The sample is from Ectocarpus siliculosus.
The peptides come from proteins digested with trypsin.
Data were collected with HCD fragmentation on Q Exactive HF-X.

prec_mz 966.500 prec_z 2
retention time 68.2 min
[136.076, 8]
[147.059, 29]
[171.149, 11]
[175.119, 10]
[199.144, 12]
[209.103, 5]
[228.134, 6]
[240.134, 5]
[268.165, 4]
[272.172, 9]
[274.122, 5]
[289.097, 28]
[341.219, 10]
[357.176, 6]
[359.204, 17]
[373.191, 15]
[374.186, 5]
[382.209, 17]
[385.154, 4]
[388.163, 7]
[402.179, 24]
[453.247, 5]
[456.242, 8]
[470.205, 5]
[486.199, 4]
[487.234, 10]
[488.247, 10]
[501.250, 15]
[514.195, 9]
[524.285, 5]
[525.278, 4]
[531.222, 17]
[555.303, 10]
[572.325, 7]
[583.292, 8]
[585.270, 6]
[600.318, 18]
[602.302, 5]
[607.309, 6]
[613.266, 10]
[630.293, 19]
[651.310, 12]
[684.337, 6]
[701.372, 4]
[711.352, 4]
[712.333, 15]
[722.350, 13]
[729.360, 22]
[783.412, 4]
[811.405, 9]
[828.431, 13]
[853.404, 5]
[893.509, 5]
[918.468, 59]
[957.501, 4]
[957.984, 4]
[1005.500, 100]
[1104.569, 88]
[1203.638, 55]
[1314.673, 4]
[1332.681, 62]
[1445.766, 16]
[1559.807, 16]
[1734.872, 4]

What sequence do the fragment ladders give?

Since the precursor at m/z 966.500 has charge 2+, its neutral mass is 1930.985 Da.

y ladder, starting at 19.018 for water plus a proton, read from the C-terminus:
y1 175.119: +156.101 = R
y2 272.172: +97.053 = P
y3 359.204: +87.032 = S
y4 488.247: +129.043 = E
y5 651.310: +163.063 = Y
y6 722.350: +71.040 = A
y8 918.468: +196.118 = a gap that fits P + V (order open)
y9 1005.500: +87.032 = S
y10 1104.569: +99.069 = V
y11 1203.638: +99.069 = V
y12 1332.681: +129.043 = E
y13 1445.766: +113.085 = L/I
y14 1559.807: +114.041 = N
Gap from the last y ion to MH+: 372.19 = residues not identified by this step

In the b series, reading runs from the N-terminus and begins at a proton (1.007):
b2 199.144: +198.137 = a mass that would fit V + V
b? 373.191: +174.047 = a mass that would fit S + S
b? 487.234: +114.043 = N
b? 600.318: +113.084 = L/I
b? 729.360: +129.042 = E
b? 828.431: +99.071 = V

These steps get as far as [198.137 Da][174.047 Da]NLEVVS[196.118 Da]AYESPR, leaving the gaps open. Any L could be I.

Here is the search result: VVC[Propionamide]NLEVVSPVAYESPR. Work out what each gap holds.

VV weighs 198.137, for the gap of 198.137.
C[Propionamide] weighs 174.046, for the gap of 174.047.
PV weighs 196.121, for the gap of 196.118.
Its calculated mass is 1930.982 Da, and the precursor gives 1930.985.

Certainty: 90%
Peaks accounted for: imm Y at 136.076; a2 at 171.149; y1 at 175.119; b2 at 199.144; int. NL at 228.134; int. PVA at 268.165; y2 at 272.172; int. VC[Propionamide] at 274.122; int. C[Propionamide]N at 289.097; int. NLE at 357.176; y3 at 359.204; b3 at 373.191; int. VC[Propionamide]N at 388.163; int. C[Propionamide]NL at 402.179; int. NLEV at 456.242; b4-17 at 470.205; b4 at 487.234; y4 at 488.247; int. VC[Propionamide]NL at 501.250; int. C[Propionamide]NLE at 531.222; a5 at 572.325; b5-17 at 583.292; b5 at 600.318; y5 at 651.310; b6-18 at 711.352; b6-17 at 712.333; y6 at 722.350; b6 at 729.360; b7-17 at 811.405; b7 at 828.431; y8 at 918.468; prec-18^2+ at 957.501; prec-17^2+ at 957.984; y9 at 1005.500; y10 at 1104.569; y11 at 1203.638; y12-18 at 1314.673; y12 at 1332.681; y13 at 1445.766; y14 at 1559.807